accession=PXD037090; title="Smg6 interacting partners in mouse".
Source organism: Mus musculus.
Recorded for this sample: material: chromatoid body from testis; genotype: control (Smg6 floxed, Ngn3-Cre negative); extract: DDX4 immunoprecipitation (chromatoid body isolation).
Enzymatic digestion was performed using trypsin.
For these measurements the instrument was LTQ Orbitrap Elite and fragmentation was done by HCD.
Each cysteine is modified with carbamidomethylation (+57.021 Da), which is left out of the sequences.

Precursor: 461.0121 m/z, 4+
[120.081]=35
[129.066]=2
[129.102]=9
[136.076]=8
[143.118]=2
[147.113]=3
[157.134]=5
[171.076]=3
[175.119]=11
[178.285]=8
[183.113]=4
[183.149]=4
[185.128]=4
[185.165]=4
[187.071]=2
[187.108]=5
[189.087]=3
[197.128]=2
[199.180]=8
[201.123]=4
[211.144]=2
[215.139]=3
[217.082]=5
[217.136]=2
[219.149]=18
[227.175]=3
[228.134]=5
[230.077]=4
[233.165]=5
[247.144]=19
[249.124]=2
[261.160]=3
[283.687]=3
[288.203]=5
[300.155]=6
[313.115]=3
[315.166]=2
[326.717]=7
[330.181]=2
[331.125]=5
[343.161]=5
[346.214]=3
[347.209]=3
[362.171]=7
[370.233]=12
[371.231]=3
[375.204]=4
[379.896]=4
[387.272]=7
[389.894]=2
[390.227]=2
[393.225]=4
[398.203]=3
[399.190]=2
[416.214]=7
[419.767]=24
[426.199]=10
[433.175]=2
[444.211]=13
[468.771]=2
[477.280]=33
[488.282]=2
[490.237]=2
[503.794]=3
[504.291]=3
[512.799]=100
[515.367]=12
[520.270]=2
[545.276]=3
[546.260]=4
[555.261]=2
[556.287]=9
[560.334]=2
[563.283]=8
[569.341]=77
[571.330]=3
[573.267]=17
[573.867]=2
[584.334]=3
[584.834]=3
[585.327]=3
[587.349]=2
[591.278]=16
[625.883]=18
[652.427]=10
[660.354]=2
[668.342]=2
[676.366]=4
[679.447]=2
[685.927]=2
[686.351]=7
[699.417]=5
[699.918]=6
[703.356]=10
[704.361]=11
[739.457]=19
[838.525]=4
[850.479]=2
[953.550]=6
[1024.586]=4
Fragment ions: 175.12 y1 +R, 288.20 y2 +I, 387.27 y3 +V, 515.37 y4 +K, 652.43 y5 +H, 326.72 y5++, 739.46 y6 +S, 370.23 y6++, 838.53 y7 +V, 419.77 y7++, 953.55 y8 +D, 477.28 y8++, 1024.59 y9 +A, 512.80 y9++, 569.34 y10++ +L, 379.90 y10+++, 625.88 y11++ +L, 699.42 y12++ +F, 217.08 b2 +TD, 331.13 b4 +GG, 444.21 b5 +L, 591.28 b6 +F, 704.36 b7 +L, 468.77 y8-NH3++, 503.79 y9-H2O++, 504.29 y9-NH3++, 560.33 y10-H2O++, 313.12 b4-H2O, 426.20 b5-H2O, 573.27 b6-H2O, 686.35 b7-H2O, 189.09 a2, 416.21 a5, 563.28 a6, 676.37 a7, 157.13 internal LA-CO, 185.13 internal LA, 187.07 internal AD, 187.11 internal VS, 199.18 internal LL-CO, 227.18 internal LL, 228.13 internal GGL, 230.08 internal DGG, 233.17 internal LF-CO, 261.16 internal LF, 300.16 internal LAD, 343.16 internal DGGL, 375.20 internal GGLF, 120.08 imm. F, 699.92 y12++ isotope
ID: TDGGLFLLADVSHKVIR
ID confidence: 99%
Modifications: none; Theoretical neutral mass: 1840.0207 Da; Mass error: -0.8 ppm; Matched intensity: 75%; Bonds covered: 14 of 16; Source protein: Piwi-like protein 2 (Piwil2, Q8CDG1); Species: Mus musculus; Observed mass: 1840.019 Da; Order taken from the database: T1-D2